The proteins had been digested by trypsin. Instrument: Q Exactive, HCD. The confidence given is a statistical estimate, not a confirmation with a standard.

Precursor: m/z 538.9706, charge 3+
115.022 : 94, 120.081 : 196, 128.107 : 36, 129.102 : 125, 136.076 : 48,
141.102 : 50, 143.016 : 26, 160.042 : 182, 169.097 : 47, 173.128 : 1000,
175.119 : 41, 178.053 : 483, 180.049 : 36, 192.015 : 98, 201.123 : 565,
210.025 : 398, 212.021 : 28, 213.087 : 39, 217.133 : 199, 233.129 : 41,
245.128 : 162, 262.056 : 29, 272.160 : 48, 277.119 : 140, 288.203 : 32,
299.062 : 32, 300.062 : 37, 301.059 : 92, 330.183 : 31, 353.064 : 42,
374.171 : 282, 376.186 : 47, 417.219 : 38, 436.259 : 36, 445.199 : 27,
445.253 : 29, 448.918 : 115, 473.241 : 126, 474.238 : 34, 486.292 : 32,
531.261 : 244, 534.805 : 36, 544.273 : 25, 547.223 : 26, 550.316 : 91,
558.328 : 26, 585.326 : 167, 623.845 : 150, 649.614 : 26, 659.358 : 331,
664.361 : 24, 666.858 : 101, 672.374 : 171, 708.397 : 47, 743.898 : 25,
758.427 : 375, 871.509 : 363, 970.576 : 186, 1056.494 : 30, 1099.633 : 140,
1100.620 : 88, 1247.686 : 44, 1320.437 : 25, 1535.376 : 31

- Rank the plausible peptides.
  SLAPFEVLVKNQNR
Confidence: 99%

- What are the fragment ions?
  120.081 = Imm-F, 141.102 = internal AP-CO, 169.097 = internal AP, 173.128 = a2, 175.119 = y1, 201.123 = b2, 217.133 = internal PF-CO, 245.128 = internal PF, 272.160 = b3, 277.119 = internal FE, 330.183 = y5^2+, 374.171 = internal PFE, 376.186 = internal FEV, 417.219 = y3, 436.259 = y7^2+, 473.241 = internal PFEV, 531.261 = y4, 550.316 = y9^2+, 623.845 = y10^2+, 659.358 = y5, 672.374 = y11^2+, 758.427 = y6, 871.509 = y7, 970.576 = y8, 1099.633 = y9

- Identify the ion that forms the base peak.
  The identity of the m/z 173.128 peak is a2: the first 2 residues (SL), charge 1+, minus CO.

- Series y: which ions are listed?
  y1, y3, y4, y5, y6, y7, y8, y9, y10 and y11.

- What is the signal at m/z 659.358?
  For m/z 659.358, the assignment is y5: the last 5 residues (KNQNR), charge 1+.